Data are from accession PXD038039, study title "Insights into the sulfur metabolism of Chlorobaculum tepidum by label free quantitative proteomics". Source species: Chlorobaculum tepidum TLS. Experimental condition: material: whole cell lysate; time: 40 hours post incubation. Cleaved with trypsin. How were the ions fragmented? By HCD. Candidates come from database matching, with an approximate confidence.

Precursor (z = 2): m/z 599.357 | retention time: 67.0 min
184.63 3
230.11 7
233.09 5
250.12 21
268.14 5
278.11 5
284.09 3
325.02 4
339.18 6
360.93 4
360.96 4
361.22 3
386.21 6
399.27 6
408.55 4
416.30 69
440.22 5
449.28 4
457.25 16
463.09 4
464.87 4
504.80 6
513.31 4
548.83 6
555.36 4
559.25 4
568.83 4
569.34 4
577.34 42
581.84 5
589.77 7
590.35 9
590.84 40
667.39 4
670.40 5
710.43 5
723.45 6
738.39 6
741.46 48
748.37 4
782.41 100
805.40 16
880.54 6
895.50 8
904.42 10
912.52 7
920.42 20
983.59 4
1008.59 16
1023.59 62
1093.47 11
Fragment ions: y3+ (416.30); y6+ (741.46); y7++ (449.28); y9++ (513.31); y10++ (548.83); b3+ (230.11); b5+ (457.25); b7+ (667.39); b8+ (782.41); b9+ (895.50); b10+ (1023.59); y3-NH3+ (399.27); y6-H2O+ (723.45); y7-NH3+ (880.54); y9-NH3+ (1008.59); y9-NH3++ (504.80); b5-NH3+ (440.22); prec-H2O++ (590.35); prec-NH3++ (590.84)
Sequences that fit:
1. TAGARPIDLKR - secure, 99%
Explained intensity: 64% | Bond coverage: 9 of 10 | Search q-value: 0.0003 | Neutral mass: 1196.699 Da | Peptide ends: one end was not made by the enzyme